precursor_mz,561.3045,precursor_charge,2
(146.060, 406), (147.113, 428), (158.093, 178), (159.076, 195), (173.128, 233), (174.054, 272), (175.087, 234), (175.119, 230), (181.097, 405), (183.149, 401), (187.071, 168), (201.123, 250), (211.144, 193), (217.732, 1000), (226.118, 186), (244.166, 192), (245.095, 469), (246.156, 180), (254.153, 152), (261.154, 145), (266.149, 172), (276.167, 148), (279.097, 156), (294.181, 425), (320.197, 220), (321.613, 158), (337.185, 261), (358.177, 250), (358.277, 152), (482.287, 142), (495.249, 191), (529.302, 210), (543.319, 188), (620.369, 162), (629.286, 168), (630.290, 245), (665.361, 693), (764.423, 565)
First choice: M[+15.9949]PIVGLGTW[+3.9949]K
Confidence: fairly high
Not ruled out: none found
Monoisotopic mass: 1120.5951 Da | Taxon: Homo sapiens | Order not fixed by the main ion series: M1-P2, G5-L6, G7-T8
Identified fragments:
(146.060, 406) "unknown", (147.113, 428) "y1", (158.093, 178) "unknown", (159.076, 195) "unknown", (173.128, 233) "unknown", (174.054, 272) "unknown", (175.087, 234) "unknown", (175.119, 230) "unknown", (181.097, 405) "b2-CH4SO", (183.149, 401) "unknown", (187.071, 168) "unknown", (201.123, 250) "unknown", (211.144, 193) "unknown", (217.732, 1000) "unknown", (226.118, 186) "unknown", (244.166, 192) "unknown", (245.095, 469) "b2", (246.156, 180) "unknown", (254.153, 152) "unknown", (261.154, 145) "unknown", (266.149, 172) "unknown", (276.167, 148) "unknown", (279.097, 156) "unknown", (294.181, 425) "b3-CH4SO", (320.197, 220) "unknown", (321.613, 158) "unknown", (337.185, 261) "y2", (358.177, 250) "b3", (358.277, 152) "unknown", (482.287, 142) "unknown", (495.249, 191) "y4", (529.302, 210) "prec-CH4SO^2+", (543.319, 188) "unknown", (620.369, 162) "b7-CH4SO", (629.286, 168) "unknown", (630.290, 245) "unknown", (665.361, 693) "y6", (764.423, 565) "y7"

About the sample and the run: Sample: Homo sapiens. Experimental condition: material: cells; extract: streptavidin pull-down of biotinylated proteins. Proteolysis: trypsin. MS instrument: Q Exactive HF. Fragments with a clear isotope pattern were recalculated as singly charged ions.